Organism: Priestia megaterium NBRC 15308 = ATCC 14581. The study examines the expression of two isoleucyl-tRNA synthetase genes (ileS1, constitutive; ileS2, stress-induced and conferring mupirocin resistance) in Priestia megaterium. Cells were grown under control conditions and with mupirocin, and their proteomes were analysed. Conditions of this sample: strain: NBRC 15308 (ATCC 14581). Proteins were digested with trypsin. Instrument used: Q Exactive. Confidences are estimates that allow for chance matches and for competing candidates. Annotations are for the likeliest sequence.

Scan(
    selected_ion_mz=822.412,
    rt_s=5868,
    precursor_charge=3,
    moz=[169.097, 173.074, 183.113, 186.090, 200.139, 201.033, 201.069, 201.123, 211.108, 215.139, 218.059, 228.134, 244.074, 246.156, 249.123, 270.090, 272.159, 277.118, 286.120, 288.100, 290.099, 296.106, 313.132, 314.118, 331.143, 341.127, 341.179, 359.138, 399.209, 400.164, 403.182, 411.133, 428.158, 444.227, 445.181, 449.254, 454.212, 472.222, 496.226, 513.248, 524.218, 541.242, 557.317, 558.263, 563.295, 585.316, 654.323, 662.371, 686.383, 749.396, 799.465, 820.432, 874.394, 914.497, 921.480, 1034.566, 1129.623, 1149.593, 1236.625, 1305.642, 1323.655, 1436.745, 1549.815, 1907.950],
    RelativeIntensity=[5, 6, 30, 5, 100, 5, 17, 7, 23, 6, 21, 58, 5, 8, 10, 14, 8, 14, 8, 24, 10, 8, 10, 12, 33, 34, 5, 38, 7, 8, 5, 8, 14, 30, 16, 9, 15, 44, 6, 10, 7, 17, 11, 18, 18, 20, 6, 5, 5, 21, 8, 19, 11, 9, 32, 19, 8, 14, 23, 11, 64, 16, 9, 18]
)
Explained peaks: y_4 449.25, y_5 +N 563.30, y_7 +SV 749.40, y_8 +A 820.43, y_9 +T 921.48, y_10 +I 1034.57, y_11 +D 1149.59, y_12 +S 1236.63, y_13 +S 1323.66, y_14 +L 1436.75, y_15 +L 1549.82, y_19 1907.95, b_2 +NL 228.13, b_3 +C 331.14, b_4 +N 445.18, y_13-18 1305.64, b_2-17 211.11, b_3-18 313.13, b_3-17 314.12, b_4-17 428.16, b_5-17 541.24, a_2 200.14, PC-28 internal 173.07, LS-18 internal 183.11, PC internal 201.07, LS internal 201.12, IT internal 215.14, CN internal 218.06, PCS-18 internal 270.09, SAL internal 272.16, PCS internal 288.10, SSD internal 290.10, PCSA internal 359.14, LSSD internal 403.18, LCNI internal 444.23, PCSAL internal 472.22
Candidate: NLCNIPCSALLSSDITASVNCAKK, probability 0.99
Chemical formula: C102H177N29O35S3
Theoretical neutral mass: 2464.2124 Da
Matched intensity: 75%
Bond coverage: 15 of 23
Protein match: Lysozyme C (LYZ, P00698)
Position in protein: 92-115
Taxon: Gallus gallus
Residues the ladder does not order: N1-L2, P6-A9, S18-V19, C21-K24